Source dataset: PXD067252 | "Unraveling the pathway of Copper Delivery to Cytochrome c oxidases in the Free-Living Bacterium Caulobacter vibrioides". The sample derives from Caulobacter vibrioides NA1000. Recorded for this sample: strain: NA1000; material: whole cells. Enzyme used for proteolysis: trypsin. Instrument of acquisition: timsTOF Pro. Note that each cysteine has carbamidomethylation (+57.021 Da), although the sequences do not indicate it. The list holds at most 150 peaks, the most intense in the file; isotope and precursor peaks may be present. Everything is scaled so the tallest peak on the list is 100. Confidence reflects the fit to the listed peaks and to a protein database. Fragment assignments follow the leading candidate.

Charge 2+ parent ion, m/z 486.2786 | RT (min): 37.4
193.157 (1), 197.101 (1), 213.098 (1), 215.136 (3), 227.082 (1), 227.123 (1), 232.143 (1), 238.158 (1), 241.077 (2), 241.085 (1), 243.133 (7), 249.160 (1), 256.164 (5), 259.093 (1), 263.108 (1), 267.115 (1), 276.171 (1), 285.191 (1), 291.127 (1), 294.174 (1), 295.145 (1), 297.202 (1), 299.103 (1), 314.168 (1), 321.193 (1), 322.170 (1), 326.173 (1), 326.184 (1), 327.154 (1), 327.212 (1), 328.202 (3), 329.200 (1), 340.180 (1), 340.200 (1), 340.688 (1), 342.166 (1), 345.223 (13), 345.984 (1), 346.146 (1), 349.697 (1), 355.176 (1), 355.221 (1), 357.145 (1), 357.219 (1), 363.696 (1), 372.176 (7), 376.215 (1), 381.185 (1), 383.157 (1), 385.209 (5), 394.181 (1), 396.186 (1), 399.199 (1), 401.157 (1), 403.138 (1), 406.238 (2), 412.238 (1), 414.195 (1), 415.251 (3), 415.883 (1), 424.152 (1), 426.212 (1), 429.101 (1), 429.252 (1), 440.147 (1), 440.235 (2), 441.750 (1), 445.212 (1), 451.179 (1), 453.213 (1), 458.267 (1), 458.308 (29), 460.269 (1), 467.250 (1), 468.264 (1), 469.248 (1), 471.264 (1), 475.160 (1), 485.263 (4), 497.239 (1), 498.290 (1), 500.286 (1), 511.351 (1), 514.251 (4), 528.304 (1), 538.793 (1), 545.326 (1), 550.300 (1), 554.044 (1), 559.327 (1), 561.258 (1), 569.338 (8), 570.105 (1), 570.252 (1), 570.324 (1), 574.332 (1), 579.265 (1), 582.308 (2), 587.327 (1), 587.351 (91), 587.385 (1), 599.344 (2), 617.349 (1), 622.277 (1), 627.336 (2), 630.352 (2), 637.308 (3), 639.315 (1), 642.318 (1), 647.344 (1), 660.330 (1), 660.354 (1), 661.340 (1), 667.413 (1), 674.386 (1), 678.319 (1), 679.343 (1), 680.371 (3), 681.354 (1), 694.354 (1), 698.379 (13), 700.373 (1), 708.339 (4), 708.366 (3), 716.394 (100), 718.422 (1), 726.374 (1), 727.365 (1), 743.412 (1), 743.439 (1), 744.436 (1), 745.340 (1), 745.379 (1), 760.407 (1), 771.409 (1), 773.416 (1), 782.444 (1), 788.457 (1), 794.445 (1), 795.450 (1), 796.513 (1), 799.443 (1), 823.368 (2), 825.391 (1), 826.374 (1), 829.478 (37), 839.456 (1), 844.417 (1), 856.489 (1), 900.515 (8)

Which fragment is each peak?
y2 +GR 232.143; y3 +L 345.223; y4 +L 458.308; y5 +E 587.351; y6 +E 716.394; y7 +L 829.478; y8 +A 900.515; b3 +AAL 256.164; b4 +E 385.209; b5 +E 514.251; b6 +L 627.336; y3-H2O 327.212; y3-NH3 328.202; y5-H2O 569.338; y5-NH3 570.324; y6-H2O 698.379; y6-H2O++ 349.697; y7-H2O++ 406.238; b3-H2O 238.158; a6 599.344; int. LE 243.133; int. EE 259.093; int. LEE 372.176; int. LEEL 485.263

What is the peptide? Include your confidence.
AALEELLGR
Probability: 0.99

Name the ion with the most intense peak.
m/z 716.394 is y6: the last 6 residues (EELLGR), charge 1+.

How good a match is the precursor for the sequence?
The calculated m/z equals 486.2796; accordingly, the error equals -2.2 ppm.

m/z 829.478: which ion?
The ion y7 accounts for m/z 829.478: the last 7 residues (LEELLGR), charge 1+.